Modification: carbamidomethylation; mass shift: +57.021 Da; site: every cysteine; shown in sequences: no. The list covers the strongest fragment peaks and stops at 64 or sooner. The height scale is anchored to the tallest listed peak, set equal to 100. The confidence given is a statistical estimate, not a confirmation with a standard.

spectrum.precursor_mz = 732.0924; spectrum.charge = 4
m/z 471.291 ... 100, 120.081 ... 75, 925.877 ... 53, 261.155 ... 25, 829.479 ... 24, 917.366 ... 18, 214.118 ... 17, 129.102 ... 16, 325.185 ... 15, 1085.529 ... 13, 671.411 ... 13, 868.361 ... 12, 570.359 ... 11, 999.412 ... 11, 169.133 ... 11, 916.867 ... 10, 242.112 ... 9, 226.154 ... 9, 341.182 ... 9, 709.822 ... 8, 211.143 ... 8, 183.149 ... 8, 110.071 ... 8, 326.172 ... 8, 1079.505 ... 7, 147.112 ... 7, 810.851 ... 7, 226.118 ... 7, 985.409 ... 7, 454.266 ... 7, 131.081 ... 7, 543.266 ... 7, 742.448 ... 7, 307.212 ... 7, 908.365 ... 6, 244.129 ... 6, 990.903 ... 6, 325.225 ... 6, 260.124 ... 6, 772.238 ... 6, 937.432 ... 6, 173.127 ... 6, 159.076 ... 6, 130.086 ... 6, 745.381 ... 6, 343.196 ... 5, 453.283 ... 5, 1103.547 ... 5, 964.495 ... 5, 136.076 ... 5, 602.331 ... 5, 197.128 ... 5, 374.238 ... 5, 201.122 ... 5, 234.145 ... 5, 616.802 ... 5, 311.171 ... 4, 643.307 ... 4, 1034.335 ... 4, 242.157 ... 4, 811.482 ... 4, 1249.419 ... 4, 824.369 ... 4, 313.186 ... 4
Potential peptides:
1. KPVNYSQFDHSDSDDDFVSATVPLNK, 0.99
Modified residues: none | Chemical formula: C128H189N33O46 | Calculated mass: 2924.3464 Da | Intensity explained: 84% | Precursor neutral mass: 2924.340 Da | Residues the ladder does not order: K1-P2, N4-Y5, S6-F8, H10-D12, S13-D14
Ion assignments:
m/z 471.291 ... 100 (y_4), 120.081 ... 75 (F immonium), 925.877 ... 53 (b_16^2+), 261.155 ... 25 (y_2), 829.479 ... 24 (y_8), 917.366 ... 18 (b_16-17^2+), 214.118 ... 17 (VN internal), 129.102 ... 16 (y_1-18), 325.185 ... 15 (PLN internal), 1085.529 ... 13 (unknown), 671.411 ... 13 (y_6), 868.361 ... 12 (b_15^2+), 570.359 ... 11 (y_5), 999.412 ... 11 (b_17^2+), 169.133 ... 11 (PV-28 internal), 916.867 ... 10 (b_16-18^2+), 242.112 ... 9 (SAT-18 internal), 226.154 ... 9 (b_2), 341.182 ... 9 (unknown), 709.822 ... 8 (b_12^2+), 211.143 ... 8 (PL internal), 183.149 ... 8 (PL-28 internal), 110.071 ... 8 (H immonium), 326.172 ... 8 (unknown), 1079.505 ... 7 (b_9), 147.112 ... 7 (y_1), 810.851 ... 7 (b_14^2+), 226.118 ... 7 (unknown), 985.409 ... 7 (unknown), 454.266 ... 7 (y_4-17), 131.081 ... 7 (y_2^2+), 543.266 ... 7 (unknown), 742.448 ... 7 (y_7), 307.212 ... 7 (b_3-18), 908.365 ... 6 (unknown), 244.129 ... 6 (y_2-17), 990.903 ... 6 (b_17-17^2+), 325.225 ... 6 (b_3), 260.124 ... 6 (SAT internal), 772.238 ... 6 (unknown), 937.432 ... 6 (unknown), 173.127 ... 6 (TV-28 internal), 159.076 ... 6 (SA internal), 130.086 ... 6 (y_1-17), 745.381 ... 6 (unknown), 343.196 ... 5 (unknown), 453.283 ... 5 (y_4-18), 1103.547 ... 5 (unknown), 964.495 ... 5 (b_8), 136.076 ... 5 (Y immonium), 602.331 ... 5 (b_5), 197.128 ... 5 (PV internal), 374.238 ... 5 (y_3), 201.122 ... 5 (TV internal), 234.145 ... 5 (unknown), 616.802 ... 5 (unknown), 311.171 ... 4 (PVN internal), 643.307 ... 4 (b_11-18^2+), 1034.335 ... 4 (unknown), 242.157 ... 4 (unknown), 811.482 ... 4 (y_8-18), 1249.419 ... 4 (unknown), 824.369 ... 4 (unknown), 313.186 ... 4 (unknown)

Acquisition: Recorded for this sample: run type: standard. These are HCD spectra. Material: synthetic peptides.